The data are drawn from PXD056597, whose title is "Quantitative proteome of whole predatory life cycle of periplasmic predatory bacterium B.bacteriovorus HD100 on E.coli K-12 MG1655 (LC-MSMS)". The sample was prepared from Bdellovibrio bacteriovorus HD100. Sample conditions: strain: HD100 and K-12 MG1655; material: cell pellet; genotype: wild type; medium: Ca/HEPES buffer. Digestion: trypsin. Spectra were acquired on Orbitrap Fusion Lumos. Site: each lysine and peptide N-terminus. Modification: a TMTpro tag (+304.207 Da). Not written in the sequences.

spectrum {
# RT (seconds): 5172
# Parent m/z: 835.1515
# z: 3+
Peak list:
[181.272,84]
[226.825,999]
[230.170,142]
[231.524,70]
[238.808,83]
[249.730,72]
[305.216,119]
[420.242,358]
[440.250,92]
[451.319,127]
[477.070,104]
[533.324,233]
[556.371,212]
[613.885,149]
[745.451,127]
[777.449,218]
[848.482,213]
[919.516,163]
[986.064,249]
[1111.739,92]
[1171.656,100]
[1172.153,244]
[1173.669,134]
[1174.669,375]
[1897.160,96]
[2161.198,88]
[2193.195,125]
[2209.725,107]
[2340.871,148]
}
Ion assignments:
m/z 305.22: whole tag
m/z 420.24: b1
m/z 451.32: y1
m/z 533.32: b2
m/z 556.37: y4(2+)
m/z 613.89: y5(2+)
m/z 777.45: b4
m/z 848.48: b5
m/z 919.52: b6
m/z 986.06: y12(2+)
m/z 1111.74: y4
Likeliest peptide: DLPFAAQMVDDLKK (0.99)
Explained intensity: 40% | Backbone bonds with an ion: 8 of 13 | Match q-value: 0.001 | From protein: Polysaccharide chain length determinant N-terminal domain-containing protein (Bd3280, Q6MI89) | Taxon: Bdellovibrio bacteriovorus | Precursor neutral mass: 2502.433 Da